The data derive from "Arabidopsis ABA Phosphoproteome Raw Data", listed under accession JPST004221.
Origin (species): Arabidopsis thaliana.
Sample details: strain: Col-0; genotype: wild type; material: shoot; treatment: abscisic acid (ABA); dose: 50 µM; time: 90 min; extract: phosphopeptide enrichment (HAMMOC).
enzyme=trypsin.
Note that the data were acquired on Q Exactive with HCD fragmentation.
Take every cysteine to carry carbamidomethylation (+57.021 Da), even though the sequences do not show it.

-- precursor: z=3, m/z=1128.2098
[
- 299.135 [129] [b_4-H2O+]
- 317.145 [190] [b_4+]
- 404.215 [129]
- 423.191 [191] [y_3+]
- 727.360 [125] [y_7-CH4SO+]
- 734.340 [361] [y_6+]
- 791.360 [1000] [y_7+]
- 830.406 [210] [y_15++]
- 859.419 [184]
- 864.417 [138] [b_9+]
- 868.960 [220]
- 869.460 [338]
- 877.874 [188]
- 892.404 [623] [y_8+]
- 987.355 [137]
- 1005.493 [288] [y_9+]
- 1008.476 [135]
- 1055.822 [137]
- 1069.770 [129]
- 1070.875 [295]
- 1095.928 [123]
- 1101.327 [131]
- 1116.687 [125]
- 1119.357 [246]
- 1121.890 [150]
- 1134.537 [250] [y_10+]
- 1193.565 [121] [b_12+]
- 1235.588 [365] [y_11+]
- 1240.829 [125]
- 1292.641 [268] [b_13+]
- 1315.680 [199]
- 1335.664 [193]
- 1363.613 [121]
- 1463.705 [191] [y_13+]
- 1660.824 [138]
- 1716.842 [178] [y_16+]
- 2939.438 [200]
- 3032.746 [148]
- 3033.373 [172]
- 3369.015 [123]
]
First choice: SASAIESFASELVESSAGPVEVTELTGPDVM(+15.99)EK (confidence 0.90)
Modified residues: oxidation on M31
Error: +1.6 ppm
Intensity explained: 53%
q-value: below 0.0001
Protein match: Protein disulfide-isomerase 2-3 (PDIL2-3, O48773)
Protein positions: 256-288
Measured neutral mass: 3381.608 Da